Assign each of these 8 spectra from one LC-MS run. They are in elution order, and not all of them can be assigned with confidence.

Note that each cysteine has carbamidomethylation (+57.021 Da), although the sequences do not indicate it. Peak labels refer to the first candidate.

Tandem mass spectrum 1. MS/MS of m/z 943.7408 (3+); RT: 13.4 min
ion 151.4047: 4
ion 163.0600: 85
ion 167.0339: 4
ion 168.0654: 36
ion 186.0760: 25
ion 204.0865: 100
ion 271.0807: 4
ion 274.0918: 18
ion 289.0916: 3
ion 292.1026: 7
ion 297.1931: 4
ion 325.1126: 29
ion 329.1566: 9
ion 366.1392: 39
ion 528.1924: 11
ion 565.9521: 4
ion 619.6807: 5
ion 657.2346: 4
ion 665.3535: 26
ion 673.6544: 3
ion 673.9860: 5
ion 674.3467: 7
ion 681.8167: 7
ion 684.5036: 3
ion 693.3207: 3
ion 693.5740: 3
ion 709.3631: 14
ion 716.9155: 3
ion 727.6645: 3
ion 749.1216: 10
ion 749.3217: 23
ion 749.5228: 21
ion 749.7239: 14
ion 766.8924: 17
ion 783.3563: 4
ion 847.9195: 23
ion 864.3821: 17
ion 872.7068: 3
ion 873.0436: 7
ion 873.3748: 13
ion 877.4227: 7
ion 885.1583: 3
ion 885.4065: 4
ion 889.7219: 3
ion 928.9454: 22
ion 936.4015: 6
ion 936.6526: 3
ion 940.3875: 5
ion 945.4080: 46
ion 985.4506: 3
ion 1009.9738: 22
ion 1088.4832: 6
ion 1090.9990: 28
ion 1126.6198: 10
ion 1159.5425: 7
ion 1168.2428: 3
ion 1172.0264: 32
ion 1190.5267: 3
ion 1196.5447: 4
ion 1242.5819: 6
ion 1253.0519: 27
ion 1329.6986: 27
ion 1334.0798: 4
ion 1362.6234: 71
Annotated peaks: none
Leading candidate: no confident match
Measured neutral mass: 2828.201 Da

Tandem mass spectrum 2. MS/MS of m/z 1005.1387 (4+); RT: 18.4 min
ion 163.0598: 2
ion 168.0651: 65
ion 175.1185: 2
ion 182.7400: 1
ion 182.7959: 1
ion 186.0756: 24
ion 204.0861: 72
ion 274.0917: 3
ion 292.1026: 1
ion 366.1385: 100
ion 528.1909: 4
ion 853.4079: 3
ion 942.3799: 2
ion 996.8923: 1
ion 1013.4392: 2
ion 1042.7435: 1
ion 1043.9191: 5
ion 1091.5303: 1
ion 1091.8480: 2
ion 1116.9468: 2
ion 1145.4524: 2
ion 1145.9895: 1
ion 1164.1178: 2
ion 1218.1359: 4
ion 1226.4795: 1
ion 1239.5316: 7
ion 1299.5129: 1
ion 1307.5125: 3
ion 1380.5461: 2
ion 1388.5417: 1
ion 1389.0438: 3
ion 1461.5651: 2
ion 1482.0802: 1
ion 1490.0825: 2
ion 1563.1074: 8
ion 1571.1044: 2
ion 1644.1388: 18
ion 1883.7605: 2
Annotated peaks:
168.0651 → ox HexNAc-2H2O
175.1185 → y1
186.0756 → ox HexNAc-H2O
204.0861 → ox HexNAc
366.1385 → ox HexHexNAc
528.1909 → ox Hex2HexNAc
853.4079 → y7
942.3799 → Y0^2+
1013.4392 → y8
1043.9191 → Y1^2+
1116.9468 → Y1+Fuc^2+
1145.4524 → Y2^2+
1226.4795 → Y3^2+
1239.5316 → y10
1307.5125 → Y4^2+
1388.5417 → Y5^2+
1389.0438 → Y5^2+ 13C
1883.7605 → Y0
Leading candidate: GPNCSEPECPGNCHLR carrying about 2134 Da of N-glycan of unsettled composition (very likely, 90%)
Measured neutral mass: 4016.526 Da

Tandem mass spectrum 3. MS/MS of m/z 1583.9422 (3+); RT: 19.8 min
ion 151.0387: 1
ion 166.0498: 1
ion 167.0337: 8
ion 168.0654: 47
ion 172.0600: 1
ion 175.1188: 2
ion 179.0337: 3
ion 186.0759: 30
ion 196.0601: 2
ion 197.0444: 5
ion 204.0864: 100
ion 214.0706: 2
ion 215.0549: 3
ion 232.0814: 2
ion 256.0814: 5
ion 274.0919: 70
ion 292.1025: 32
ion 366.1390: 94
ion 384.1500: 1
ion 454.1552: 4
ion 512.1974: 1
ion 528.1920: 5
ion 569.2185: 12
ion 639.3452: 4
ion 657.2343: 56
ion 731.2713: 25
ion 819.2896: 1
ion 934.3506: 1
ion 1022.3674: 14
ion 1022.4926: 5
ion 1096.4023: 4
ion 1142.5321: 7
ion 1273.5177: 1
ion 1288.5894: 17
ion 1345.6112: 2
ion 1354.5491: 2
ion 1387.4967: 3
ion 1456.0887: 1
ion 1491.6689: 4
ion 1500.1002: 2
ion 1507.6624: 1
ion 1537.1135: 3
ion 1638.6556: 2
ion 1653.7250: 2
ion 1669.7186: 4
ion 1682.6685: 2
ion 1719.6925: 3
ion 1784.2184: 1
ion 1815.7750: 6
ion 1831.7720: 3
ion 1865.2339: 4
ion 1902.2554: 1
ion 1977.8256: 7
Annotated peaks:
168.0654 → ox HexNAc-2H2O
175.1188 → y1
186.0759 → ox HexNAc-H2O
204.0864 → ox HexNAc
274.0919 → ox NeuAc-H2O
292.1025 → ox NeuAc
366.1390 → ox HexHexNAc
384.1500 → b4-H2O
512.1974 → ox HexHexNAcFuc
528.1920 → ox Hex2HexNAc
639.3452 → y5
657.2343 → ox HexHexNAcNeuAc
1142.5321 → Y1
1288.5894 → Y1+Fuc
1345.6112 → Y2
1491.6689 → Y2+Fuc
1507.6624 → Y3
1669.7186 → Y4
1831.7720 → Y5
Leading candidate: ANDTSYIR with an N-glycan of about 3809 Da, composition not settled, taking the precursor as the M+1 isotope peak (very likely, 90%)
Measured neutral mass: 4748.805 Da

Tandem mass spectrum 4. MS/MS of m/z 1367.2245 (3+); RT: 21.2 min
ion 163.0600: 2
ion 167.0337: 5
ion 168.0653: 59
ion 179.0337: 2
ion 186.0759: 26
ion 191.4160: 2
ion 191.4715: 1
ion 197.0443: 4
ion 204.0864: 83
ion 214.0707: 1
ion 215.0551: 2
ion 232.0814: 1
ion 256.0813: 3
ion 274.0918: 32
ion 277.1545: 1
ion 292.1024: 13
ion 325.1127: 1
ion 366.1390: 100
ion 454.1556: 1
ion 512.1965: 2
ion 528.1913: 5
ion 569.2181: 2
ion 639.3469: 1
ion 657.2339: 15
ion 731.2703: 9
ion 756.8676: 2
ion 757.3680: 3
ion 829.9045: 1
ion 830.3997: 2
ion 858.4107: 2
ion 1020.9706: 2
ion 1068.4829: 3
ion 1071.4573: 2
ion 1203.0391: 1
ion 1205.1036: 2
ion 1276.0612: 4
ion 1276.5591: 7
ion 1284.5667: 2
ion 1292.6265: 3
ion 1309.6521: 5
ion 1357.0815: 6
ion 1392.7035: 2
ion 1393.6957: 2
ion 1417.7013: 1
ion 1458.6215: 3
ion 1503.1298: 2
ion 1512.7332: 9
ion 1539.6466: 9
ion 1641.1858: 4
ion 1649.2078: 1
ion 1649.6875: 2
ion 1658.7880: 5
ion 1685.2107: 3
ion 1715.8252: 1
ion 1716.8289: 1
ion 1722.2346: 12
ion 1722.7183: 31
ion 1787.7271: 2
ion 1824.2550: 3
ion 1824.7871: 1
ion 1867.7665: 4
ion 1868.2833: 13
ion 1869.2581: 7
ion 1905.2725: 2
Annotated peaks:
168.0653 → ox HexNAc-2H2O
186.0759 → ox HexNAc-H2O
204.0864 → ox HexNAc
274.0918 → ox NeuAc-H2O
277.1545 → b2
292.1024 → ox NeuAc
366.1390 → ox HexHexNAc
512.1965 → ox HexHexNAcFuc
528.1913 → ox Hex2HexNAc
657.2339 → ox HexHexNAcNeuAc
756.8676 → Y1^2+
757.3680 → y7
829.9045 → Y1+Fuc^2+
830.3997 → Y1+Fuc^2+ 13C
858.4107 → Y2^2+
1309.6521 → Y0
1512.7332 → Y1
1658.7880 → Y1+Fuc
1715.8252 → Y2
1716.8289 → Y2 13C
Leading candidate: YLYLASN(HexNAc6Hex7Fuc1NeuAc1)HSNK (very likely, 90%)
Bonds covered: 2 of 10 | Measured neutral mass: 4098.652 Da

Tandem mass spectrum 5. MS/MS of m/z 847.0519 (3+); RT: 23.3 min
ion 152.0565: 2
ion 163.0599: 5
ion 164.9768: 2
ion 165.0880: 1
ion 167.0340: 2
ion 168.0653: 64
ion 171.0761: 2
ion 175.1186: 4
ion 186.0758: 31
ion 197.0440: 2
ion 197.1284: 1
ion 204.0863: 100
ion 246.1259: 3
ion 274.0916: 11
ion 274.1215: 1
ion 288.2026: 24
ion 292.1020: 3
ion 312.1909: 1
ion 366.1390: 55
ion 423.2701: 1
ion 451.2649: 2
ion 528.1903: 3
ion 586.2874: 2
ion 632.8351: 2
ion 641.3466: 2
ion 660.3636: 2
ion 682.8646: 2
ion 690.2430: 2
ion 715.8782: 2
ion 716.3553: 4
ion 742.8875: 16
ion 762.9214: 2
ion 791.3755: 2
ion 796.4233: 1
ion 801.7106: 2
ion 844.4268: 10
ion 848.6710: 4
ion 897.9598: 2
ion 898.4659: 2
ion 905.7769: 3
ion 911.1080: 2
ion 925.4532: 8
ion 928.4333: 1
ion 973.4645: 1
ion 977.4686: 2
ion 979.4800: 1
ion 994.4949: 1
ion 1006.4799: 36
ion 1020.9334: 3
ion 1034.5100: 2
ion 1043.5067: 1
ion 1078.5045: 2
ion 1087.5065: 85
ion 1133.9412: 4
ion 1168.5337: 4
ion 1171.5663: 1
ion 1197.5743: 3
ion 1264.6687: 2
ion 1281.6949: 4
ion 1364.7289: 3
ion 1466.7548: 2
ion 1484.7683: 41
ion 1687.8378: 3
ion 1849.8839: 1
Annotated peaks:
168.0653 → ox HexNAc-2H2O
175.1186 → y1
186.0758 → ox HexNAc-H2O
197.1284 → b2-H2O
204.0863 → ox HexNAc
288.2026 → y2
366.1390 → ox HexHexNAc
423.2701 → a4
451.2649 → b4
528.1903 → ox Hex2HexNAc
641.3466 → Y0^2+
660.3636 → y6
742.8875 → Y1^2+
844.4268 → Y2^2+
925.4532 → Y3^2+
977.4686 → b10-NH3
994.4949 → b10
1006.4799 → Y4^2+
1087.5065 → Y5^2+
1281.6949 → Y0
1484.7683 → Y1
1687.8378 → Y2
1849.8839 → Y3
Leading candidate: ITVHGNGSLDIR plus an N-glycan near 1257 Da; its composition is open (very likely, 90%)
Measured neutral mass: 2538.134 Da

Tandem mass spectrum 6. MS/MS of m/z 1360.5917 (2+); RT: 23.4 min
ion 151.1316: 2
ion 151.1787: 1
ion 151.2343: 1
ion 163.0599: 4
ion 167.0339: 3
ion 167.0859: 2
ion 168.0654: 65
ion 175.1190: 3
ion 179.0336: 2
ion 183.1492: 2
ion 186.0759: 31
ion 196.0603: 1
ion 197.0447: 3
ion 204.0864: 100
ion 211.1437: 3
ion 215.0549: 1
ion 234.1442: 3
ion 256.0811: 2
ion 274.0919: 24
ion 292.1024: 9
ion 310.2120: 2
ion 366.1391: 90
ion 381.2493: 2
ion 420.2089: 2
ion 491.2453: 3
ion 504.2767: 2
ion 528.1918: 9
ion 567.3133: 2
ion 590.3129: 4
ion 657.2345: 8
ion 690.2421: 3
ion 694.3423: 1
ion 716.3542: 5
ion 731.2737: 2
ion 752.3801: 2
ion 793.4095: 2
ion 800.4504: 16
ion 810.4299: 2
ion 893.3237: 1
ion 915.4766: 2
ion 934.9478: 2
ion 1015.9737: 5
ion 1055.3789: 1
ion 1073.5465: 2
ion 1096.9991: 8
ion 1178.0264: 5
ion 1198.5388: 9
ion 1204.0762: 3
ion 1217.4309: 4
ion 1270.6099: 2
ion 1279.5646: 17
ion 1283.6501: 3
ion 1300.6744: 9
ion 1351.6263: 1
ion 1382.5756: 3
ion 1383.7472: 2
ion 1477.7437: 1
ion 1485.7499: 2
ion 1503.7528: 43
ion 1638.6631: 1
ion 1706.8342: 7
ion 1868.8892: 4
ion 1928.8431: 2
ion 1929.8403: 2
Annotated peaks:
168.0654 → ox HexNAc-2H2O
183.1492 → internal PI-CO
186.0759 → ox HexNAc-H2O
204.0864 → ox HexNAc
211.1437 → internal PI
234.1442 → y2
310.2120 → internal PIV
366.1391 → ox HexHexNAc
381.2493 → internal PIVA
420.2089 → y4
491.2453 → y5
528.1918 → ox Hex2HexNAc
567.3133 → internal PIVAAD
590.3129 → y6
694.3423 → b7-NH3
752.3801 → Y1^2+
793.4095 → b8-NH3
800.4504 → y8
810.4299 → b8
915.4766 → y9
934.9478 → Y3^2+
1015.9737 → Y4^2+
1073.5465 → y11
1096.9991 → Y5^2+
1300.6744 → Y0
1503.7528 → Y1
1706.8342 → Y2
1868.8892 → Y3
Leading candidate: LNGTDPIVAADSK with an N-glycan of about 1420 Da, composition not settled (very likely, 90%)
Measured neutral mass: 2719.169 Da

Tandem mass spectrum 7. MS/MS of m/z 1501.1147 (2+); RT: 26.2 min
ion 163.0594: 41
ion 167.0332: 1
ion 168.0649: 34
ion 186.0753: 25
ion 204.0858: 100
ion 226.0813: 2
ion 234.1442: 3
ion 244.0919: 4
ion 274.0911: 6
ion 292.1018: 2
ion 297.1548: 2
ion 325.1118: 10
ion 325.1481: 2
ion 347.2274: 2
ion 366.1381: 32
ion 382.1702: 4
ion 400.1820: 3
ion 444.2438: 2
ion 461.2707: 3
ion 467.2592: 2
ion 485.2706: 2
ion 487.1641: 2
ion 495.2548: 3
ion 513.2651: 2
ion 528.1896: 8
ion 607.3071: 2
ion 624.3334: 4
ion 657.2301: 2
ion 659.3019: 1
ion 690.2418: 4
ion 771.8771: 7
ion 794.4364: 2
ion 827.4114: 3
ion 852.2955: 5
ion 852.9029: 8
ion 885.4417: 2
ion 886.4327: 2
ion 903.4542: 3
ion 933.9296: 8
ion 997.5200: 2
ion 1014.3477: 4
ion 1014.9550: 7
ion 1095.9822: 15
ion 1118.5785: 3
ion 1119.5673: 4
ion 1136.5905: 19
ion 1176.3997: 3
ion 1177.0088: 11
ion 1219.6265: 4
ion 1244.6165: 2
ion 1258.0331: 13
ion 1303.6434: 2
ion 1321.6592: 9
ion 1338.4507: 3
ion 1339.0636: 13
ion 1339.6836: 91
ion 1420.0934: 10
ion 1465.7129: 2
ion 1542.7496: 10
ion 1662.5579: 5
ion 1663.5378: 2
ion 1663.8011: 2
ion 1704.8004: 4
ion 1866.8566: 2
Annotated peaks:
168.0649 → ox HexNAc-2H2O
186.0753 → ox HexNAc-H2O
204.0858 → ox HexNAc
226.0813 → b2-H2O
234.1442 → y2
244.0919 → b2
325.1481 → b3-H2O
347.2274 → y3
366.1381 → ox HexHexNAc
382.1702 → b4-H2O
400.1820 → b4
444.2438 → y4-NH3
461.2707 → y4
485.2706 → a5
495.2548 → b5-H2O
513.2651 → b5
528.1896 → ox Hex2HexNAc
607.3071 → y5-NH3
624.3334 → y5
659.3019 → b6-NH3
771.8771 → Y2^2+
794.4364 → y7
852.9029 → Y3^2+
885.4417 → b8-H2O
886.4327 → b8-NH3
903.4542 → b8
933.9296 → Y4^2+
1014.9550 → Y5^2+
1136.5905 → Y0
1542.7496 → Y2
1704.8004 → Y3
1866.8566 → Y4
Leading candidate: ENVGIYNLSK carrying about 1865 Da of N-glycan of unsettled composition (very likely, 90%)
Measured neutral mass: 3000.215 Da

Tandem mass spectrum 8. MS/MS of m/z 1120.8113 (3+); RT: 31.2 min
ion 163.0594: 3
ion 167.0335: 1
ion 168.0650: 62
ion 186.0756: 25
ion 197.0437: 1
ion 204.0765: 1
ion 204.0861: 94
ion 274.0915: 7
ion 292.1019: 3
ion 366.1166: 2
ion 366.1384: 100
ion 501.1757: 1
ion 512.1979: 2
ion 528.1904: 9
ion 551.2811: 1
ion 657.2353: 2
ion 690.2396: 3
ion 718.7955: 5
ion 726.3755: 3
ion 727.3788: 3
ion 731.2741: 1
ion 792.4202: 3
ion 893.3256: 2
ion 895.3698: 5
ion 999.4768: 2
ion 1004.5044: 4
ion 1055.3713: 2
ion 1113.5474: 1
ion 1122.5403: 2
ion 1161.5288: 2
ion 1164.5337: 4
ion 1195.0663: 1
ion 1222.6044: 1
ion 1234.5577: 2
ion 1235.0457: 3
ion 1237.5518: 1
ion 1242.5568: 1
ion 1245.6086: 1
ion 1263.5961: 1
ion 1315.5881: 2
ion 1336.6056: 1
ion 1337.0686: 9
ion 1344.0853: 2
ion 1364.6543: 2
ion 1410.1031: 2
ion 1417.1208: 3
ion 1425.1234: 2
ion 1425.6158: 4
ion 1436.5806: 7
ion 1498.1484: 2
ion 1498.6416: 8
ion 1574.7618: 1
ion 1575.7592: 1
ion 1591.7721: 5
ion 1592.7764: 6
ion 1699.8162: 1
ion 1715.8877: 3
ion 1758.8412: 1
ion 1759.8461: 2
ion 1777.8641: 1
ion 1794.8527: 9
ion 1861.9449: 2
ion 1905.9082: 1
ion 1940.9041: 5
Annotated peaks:
168.0650 → ox HexNAc-2H2O
186.0756 → ox HexNAc-H2O
204.0861 → ox HexNAc
366.1384 → ox HexHexNAc
512.1979 → ox HexHexNAcFuc
528.1904 → ox Hex2HexNAc
551.2811 → y4
792.4202 → y7
999.4768 → Y2^2+
1004.5044 → y9
1161.5288 → Y4^2+
1164.5337 → y10
1242.5568 → Y5^2+
1245.6086 → y11-H2O
1263.5961 → y11
1364.6543 → y12
1591.7721 → Y0
1592.7764 → Y0 13C
1794.8527 → Y1
1940.9041 → Y1+Fuc
Leading candidate: NLTVCPDGALFEQK carrying about 1769 Da of N-glycan of unsettled composition (very likely, 90%)
Measured neutral mass: 3359.412 Da

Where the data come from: Proteolysis: trypsin. Precursor fragmentation: HCD.